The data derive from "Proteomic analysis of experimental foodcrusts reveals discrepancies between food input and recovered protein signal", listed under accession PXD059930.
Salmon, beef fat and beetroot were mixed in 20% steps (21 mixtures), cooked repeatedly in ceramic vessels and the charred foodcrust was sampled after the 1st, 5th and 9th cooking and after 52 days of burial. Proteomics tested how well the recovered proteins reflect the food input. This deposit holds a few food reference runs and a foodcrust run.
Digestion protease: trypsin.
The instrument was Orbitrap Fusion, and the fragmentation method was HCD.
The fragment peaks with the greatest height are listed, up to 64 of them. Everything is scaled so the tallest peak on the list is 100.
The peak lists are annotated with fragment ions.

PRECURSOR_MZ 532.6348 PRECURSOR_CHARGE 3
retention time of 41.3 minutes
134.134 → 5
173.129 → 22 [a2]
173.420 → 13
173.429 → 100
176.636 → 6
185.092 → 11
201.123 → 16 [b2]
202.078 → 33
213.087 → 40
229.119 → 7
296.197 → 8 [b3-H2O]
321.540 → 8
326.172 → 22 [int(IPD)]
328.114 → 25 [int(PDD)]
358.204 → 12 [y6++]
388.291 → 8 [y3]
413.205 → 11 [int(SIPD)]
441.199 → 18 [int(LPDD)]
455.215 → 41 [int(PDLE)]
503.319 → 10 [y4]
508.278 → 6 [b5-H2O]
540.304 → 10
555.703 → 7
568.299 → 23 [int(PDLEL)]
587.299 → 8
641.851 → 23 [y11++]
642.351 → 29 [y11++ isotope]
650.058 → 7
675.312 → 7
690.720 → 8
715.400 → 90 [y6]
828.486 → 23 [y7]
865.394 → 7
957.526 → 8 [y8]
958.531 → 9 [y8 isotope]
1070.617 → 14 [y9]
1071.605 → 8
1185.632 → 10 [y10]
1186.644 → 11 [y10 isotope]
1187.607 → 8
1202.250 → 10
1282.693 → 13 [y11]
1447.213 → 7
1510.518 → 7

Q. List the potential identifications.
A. LSIPDLELPDDLKK 99%

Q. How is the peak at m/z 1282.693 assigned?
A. What appears at m/z 1282.693 is y11, namely the last 11 residues (PDLELPDDLKK), charge 1+.

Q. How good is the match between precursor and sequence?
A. Error +0.5 ppm vs. calculated m/z 532.6345.

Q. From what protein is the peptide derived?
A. Titin isoform X1 (ttn.2, A0A1S3PNJ9, Salmo salar), residues 27890 to 27903.

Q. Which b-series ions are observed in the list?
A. b2.